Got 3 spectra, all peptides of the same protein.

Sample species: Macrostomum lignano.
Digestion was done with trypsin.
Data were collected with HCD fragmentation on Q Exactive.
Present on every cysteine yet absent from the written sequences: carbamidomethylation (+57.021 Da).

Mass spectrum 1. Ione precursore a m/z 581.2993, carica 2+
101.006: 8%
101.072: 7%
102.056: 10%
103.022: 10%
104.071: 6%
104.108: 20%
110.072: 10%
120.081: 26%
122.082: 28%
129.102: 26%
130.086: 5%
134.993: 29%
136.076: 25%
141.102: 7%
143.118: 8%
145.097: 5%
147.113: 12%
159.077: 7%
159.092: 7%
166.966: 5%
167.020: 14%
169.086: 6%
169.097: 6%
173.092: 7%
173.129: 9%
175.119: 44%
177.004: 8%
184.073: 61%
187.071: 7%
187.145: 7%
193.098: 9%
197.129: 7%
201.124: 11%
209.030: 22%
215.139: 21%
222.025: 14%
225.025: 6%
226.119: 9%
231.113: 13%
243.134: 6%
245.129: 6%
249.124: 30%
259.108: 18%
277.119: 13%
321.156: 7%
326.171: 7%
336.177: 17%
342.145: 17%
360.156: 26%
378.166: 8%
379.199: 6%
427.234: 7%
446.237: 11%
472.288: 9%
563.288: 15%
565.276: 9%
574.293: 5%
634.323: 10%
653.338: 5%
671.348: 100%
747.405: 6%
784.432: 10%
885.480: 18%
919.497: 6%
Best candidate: EFTLPQGVDR
Posterior probability: 99%
Peak annotations:
101.006: 8% "unassigned"
101.072: 7% "imm. Q"
102.056: 10% "a1"
103.022: 10% "unassigned"
104.071: 6% "unassigned"
104.108: 20% "unassigned"
110.072: 10% "unassigned"
120.081: 26% "imm. F"
122.082: 28% "unassigned"
129.102: 26% "unassigned"
130.086: 5% "unassigned"
134.993: 29% "unassigned"
136.076: 25% "unassigned"
141.102: 7% "unassigned"
143.118: 8% "unassigned"
145.097: 5% "unassigned"
147.113: 12% "unassigned"
159.077: 7% "unassigned"
159.092: 7% "unassigned"
166.966: 5% "unassigned"
167.020: 14% "unassigned"
169.086: 6% "unassigned"
169.097: 6% "unassigned"
173.092: 7% "unassigned"
173.129: 9% "unassigned"
175.119: 44% "y1"
177.004: 8% "unassigned"
184.073: 61% "unassigned"
187.071: 7% "unassigned"
187.145: 7% "unassigned"
193.098: 9% "unassigned"
197.129: 7% "unassigned"
201.124: 11% "unassigned"
209.030: 22% "unassigned"
215.139: 21% "unassigned"
222.025: 14% "unassigned"
225.025: 6% "unassigned"
226.119: 9% "unassigned"
231.113: 13% "unassigned"
243.134: 6% "unassigned"
245.129: 6% "unassigned"
249.124: 30% "a2"
259.108: 18% "b2-18"
277.119: 13% "b2"
321.156: 7% "unassigned"
326.171: 7% "unassigned"
336.177: 17% "y6^2"
342.145: 17% "unassigned"
360.156: 26% "b3-18"
378.166: 8% "b3"
379.199: 6% "unassigned"
427.234: 7% "unassigned"
446.237: 11% "y4"
472.288: 9% "unassigned"
563.288: 15% "unassigned"
565.276: 9% "unassigned"
574.293: 5% "y5"
634.323: 10% "unassigned"
653.338: 5% "y6-18"
671.348: 100% "y6"
747.405: 6% "unassigned"
784.432: 10% "y7"
885.480: 18% "y8"
919.497: 6% "unassigned"

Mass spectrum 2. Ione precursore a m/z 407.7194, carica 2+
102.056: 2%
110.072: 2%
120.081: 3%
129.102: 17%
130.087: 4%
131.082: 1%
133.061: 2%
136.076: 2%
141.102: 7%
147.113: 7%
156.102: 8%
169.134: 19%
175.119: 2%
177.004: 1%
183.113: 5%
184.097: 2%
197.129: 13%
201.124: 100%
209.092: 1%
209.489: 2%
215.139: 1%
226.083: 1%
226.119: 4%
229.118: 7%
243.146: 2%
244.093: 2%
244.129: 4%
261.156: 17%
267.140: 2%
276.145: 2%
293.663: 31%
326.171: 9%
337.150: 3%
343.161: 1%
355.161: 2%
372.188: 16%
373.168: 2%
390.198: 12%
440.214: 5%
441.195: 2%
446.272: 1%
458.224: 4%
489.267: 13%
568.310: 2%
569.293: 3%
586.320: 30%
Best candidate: DIPVENK
Posterior probability: 99%
Peak annotations:
102.056: 2% "imm. E"
110.072: 2% "unassigned"
120.081: 3% "unassigned"
129.102: 17% "y1-18"
130.087: 4% "y1-17"
131.082: 1% "unassigned"
133.061: 2% "unassigned"
136.076: 2% "unassigned"
141.102: 7% "unassigned"
147.113: 7% "y1"
156.102: 8% "unassigned"
169.134: 19% "PV-28 internal"
175.119: 2% "unassigned"
177.004: 1% "unassigned"
183.113: 5% "unassigned"
184.097: 2% "unassigned"
197.129: 13% "PV internal"
201.124: 100% "a2"
209.092: 1% "unassigned"
209.489: 2% "unassigned"
215.139: 1% "unassigned"
226.083: 1% "EN-18 internal"
226.119: 4% "unassigned"
229.118: 7% "b2"
243.146: 2% "y2-18"
244.093: 2% "EN internal"
244.129: 4% "y2-17"
261.156: 17% "y2"
267.140: 2% "unassigned"
276.145: 2% "unassigned"
293.663: 31% "y5^2"
326.171: 9% "b3"
337.150: 3% "unassigned"
343.161: 1% "VEN internal"
355.161: 2% "unassigned"
372.188: 16% "y3-18"
373.168: 2% "y3-17"
390.198: 12% "y3"
440.214: 5% "PVEN internal"
441.195: 2% "unassigned"
446.272: 1% "unassigned"
458.224: 4% "unassigned"
489.267: 13% "y4"
568.310: 2% "y5-18"
569.293: 3% "y5-17"
586.320: 30% "y5"

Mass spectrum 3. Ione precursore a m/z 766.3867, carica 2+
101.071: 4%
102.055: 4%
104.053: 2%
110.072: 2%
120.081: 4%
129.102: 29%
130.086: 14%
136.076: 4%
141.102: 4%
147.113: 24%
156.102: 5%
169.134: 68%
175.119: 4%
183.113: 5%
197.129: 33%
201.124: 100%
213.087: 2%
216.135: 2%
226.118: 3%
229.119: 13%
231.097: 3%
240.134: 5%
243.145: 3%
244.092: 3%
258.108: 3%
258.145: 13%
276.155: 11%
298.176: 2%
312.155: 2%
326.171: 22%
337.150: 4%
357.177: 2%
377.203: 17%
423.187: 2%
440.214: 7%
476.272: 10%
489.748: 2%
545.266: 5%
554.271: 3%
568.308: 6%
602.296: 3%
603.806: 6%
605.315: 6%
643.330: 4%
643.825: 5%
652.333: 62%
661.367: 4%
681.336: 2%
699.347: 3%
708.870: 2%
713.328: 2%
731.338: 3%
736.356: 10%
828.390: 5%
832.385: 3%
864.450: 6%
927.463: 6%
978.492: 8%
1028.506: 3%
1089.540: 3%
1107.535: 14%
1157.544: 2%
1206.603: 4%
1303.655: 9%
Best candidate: DIPVENKMEVTEK
Posterior probability: 99%
Peak annotations:
101.071: 4% "unassigned"
102.055: 4% "imm. E"
104.053: 2% "imm. M"
110.072: 2% "unassigned"
120.081: 4% "unassigned"
129.102: 29% "y1-18"
130.086: 14% "y1-17"
136.076: 4% "unassigned"
141.102: 4% "unassigned"
147.113: 24% "y1"
156.102: 5% "unassigned"
169.134: 68% "PV-28 internal"
175.119: 4% "unassigned"
183.113: 5% "unassigned"
197.129: 33% "PV internal"
201.124: 100% "a2"
213.087: 2% "TE-18 internal"
216.135: 2% "unassigned"
226.118: 3% "unassigned"
229.119: 13% "b2"
231.097: 3% "TE internal"
240.134: 5% "unassigned"
243.145: 3% "NK internal"
244.092: 3% "EN internal"
258.108: 3% "unassigned"
258.145: 13% "y2-18"
276.155: 11% "y2"
298.176: 2% "a3"
312.155: 2% "unassigned"
326.171: 22% "b3"
337.150: 4% "unassigned"
357.177: 2% "unassigned"
377.203: 17% "y3"
423.187: 2% "unassigned"
440.214: 7% "PVEN internal"
476.272: 10% "y4"
489.748: 2% "y8^2"
545.266: 5% "y9-18^2"
554.271: 3% "unassigned"
568.308: 6% "PVENK internal"
602.296: 3% "unassigned"
603.806: 6% "y10^2"
605.315: 6% "y5"
643.330: 4% "y11-18^2"
643.825: 5% "y11-17^2"
652.333: 62% "y11^2"
661.367: 4% "unassigned"
681.336: 2% "unassigned"
699.347: 3% "PVENKM internal"
708.870: 2% "y12^2"
713.328: 2% "unassigned"
731.338: 3% "unassigned"
736.356: 10% "y6"
828.390: 5% "unassigned"
832.385: 3% "unassigned"
864.450: 6% "y7"
927.463: 6% "b8"
978.492: 8% "y8"
1028.506: 3% "unassigned"
1089.540: 3% "unassigned"
1107.535: 14% "y9"
1157.544: 2% "unassigned"
1206.603: 4% "y10"
1303.655: 9% "y11"

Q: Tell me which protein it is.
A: SHSP domain-containing protein (BOX15_Mlig011207g2, A0A267EKQ7).

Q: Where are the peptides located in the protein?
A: EFTLPQGVDR (225-234), DIPVENK (263-269), DIPVENKMEVTEK (263-275).

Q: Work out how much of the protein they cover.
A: The peptides cover 23 of the 275 residues, i.e. 8%.